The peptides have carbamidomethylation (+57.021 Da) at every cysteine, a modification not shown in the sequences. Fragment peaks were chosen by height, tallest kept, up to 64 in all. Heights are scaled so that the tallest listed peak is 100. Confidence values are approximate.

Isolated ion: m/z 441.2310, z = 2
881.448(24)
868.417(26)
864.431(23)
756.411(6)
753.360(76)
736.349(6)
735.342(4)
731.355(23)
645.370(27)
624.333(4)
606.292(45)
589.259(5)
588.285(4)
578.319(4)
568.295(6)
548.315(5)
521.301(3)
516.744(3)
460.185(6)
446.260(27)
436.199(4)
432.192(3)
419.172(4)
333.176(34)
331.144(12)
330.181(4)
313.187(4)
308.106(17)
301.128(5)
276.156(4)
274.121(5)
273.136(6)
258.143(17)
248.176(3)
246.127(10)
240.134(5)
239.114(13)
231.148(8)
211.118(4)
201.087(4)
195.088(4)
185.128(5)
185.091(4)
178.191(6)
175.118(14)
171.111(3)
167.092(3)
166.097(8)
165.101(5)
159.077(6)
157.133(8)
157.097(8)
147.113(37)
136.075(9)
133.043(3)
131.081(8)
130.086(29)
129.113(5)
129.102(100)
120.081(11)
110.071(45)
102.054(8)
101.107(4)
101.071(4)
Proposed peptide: KFCLGEK (99%)
Modifications: only the fixed ones | Monoisotopic mass: 880.4477 Da | Error: -0.3 ppm | Bond coverage: 6 of 6
Assignments:
m/z 101.11: a1
m/z 102.05: immonium E
m/z 120.08: immonium F
m/z 129.10: y1-H2O
m/z 130.09: y1-NH3
m/z 133.04: immonium C(cam)
m/z 147.11: y1
m/z 248.18: a2
m/z 258.14: y2-H2O
m/z 276.16: y2
m/z 331.14: int CLG
m/z 333.18: y3
m/z 419.17: b3-NH3
m/z 436.20: b3
m/z 446.26: y4
m/z 460.19: int CLGE
m/z 589.26: y5-NH3
m/z 606.29: y5
m/z 735.34: b6
m/z 753.36: y6
m/z 881.45: p

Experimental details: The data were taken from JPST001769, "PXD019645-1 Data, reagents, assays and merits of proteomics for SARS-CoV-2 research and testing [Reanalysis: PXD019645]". Digest: trypsin. Spectra from Orbitrap Fusion Lumos.